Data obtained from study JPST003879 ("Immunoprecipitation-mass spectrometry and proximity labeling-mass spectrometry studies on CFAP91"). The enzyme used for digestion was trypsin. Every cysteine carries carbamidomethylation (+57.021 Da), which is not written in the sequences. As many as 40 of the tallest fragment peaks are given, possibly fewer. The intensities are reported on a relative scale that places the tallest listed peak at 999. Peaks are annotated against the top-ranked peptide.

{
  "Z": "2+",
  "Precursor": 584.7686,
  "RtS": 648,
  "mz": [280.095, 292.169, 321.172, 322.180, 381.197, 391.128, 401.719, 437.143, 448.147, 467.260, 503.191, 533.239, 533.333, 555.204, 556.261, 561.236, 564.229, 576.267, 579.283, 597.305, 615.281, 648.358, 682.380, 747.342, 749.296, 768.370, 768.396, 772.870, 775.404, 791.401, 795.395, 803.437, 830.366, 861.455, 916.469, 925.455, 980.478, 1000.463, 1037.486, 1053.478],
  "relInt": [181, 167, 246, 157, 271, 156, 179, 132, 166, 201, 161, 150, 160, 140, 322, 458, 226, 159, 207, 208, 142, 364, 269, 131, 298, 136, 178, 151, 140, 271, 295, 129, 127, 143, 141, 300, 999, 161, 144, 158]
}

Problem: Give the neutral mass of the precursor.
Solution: 1167.523 Da, obtained as 2 × (m/z − 1.00728).

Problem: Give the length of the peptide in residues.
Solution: Length: 12 residues.

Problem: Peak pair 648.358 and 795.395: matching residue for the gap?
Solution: Observed difference: 147.037. Matching residue: methionine (M) with oxidation. Residue mass: 147.035.

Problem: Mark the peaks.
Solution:
mz,ion
321.172,y3 +SSK
533.333,y5 +LV
648.358,y6 +D
795.395,y7 +M[Oxidation]
980.478,y10 +GGA
556.261,y11++ +M
749.296,b8
830.366,b9-H2O
576.267,precursor-NH3++
391.128,int GAM[Oxidation]D

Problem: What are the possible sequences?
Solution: GMGGAM[Oxidation]DLVSSK (high)

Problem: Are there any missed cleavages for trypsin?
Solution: No missed sites.

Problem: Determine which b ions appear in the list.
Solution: b8.

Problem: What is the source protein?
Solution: Succinyl-CoA:3-ketoacid coenzyme A transferase 2A, mitochondrial (Oxct2a, Q9JJN4), residues 420 to 431 (not unique: other genes encoding it, 1).

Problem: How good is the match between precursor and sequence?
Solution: Expected m/z 584.7705; deviation -3.2 ppm.